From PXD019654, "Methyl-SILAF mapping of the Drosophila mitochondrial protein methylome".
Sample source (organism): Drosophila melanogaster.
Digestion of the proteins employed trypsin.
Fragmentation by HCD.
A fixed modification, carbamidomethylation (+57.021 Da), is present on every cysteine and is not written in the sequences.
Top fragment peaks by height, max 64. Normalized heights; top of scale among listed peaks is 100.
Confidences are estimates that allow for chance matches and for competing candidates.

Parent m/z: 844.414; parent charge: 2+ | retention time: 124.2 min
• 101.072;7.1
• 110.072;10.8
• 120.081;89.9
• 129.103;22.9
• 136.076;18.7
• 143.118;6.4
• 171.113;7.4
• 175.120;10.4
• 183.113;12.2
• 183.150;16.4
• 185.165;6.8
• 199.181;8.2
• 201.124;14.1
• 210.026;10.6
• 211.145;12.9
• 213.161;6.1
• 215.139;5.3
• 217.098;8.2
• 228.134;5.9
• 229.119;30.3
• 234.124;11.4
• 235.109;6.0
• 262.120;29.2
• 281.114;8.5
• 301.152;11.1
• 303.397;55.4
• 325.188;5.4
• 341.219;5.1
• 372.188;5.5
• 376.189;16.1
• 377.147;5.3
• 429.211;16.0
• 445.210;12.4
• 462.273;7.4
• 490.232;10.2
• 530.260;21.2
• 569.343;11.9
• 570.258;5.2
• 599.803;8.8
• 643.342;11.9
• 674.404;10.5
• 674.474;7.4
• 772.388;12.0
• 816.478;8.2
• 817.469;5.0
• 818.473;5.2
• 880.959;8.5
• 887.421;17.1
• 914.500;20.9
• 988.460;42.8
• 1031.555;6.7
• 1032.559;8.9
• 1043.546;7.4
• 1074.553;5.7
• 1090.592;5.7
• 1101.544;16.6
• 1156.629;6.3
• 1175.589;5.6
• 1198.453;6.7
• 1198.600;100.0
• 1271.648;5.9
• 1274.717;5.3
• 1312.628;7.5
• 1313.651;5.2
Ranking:
1. LDFNPLTDELTGAD[-18.0106]GK, probable, 85%
2. anything else, outside chance, 15%
Modifications: dehydration on D14
Matched intensity: 59%
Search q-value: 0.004
From protein: Aconitate hydratase, mitochondrial (mAcon1, Q9VIE8)
Annotated peaks:
mz,ion
120.08,immonium F
129.10,y1-H2O
183.15,internal PL-CO
201.12,a2
211.15,internal PL
215.14,internal LT
229.12,b2
234.12,internal FN-CO
262.12,internal FN
301.15,y3
325.19,internal NPL
372.19,y4
376.19,b3
377.15,internal DFN
429.21,y5
490.23,b4
530.26,y6
570.26,b5-NH3
599.80,y12^2
643.34,y7
772.39,y8
887.42,y9
988.46,y10
1101.54,y11
1198.60,y12